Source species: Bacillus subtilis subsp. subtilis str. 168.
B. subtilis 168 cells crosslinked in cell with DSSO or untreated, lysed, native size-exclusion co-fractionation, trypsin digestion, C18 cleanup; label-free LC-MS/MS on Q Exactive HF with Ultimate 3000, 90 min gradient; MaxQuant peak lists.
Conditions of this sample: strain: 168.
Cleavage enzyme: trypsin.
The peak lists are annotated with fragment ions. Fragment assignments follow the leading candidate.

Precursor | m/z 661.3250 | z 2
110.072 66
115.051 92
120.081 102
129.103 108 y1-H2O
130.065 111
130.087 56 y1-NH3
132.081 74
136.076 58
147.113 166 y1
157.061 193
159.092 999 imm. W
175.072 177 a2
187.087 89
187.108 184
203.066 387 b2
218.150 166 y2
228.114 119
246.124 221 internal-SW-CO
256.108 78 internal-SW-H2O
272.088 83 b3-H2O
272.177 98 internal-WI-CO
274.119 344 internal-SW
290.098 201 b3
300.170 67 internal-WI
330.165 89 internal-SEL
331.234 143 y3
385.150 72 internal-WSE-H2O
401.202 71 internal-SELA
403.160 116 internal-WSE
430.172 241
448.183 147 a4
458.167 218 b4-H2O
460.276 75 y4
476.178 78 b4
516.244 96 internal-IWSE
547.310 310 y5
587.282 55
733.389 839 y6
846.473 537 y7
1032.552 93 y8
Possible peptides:
* SDSWIWSELAK: 0.99
Formula: C61H88N14O19
Monoisotopic mass: 1320.6350 Da
Error: +0.3 ppm
Bond coverage: 9 of 10
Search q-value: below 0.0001
Species: Bacillus subtilis
Observed mass: 1320.635 Da
Order taken from the database: S1-D2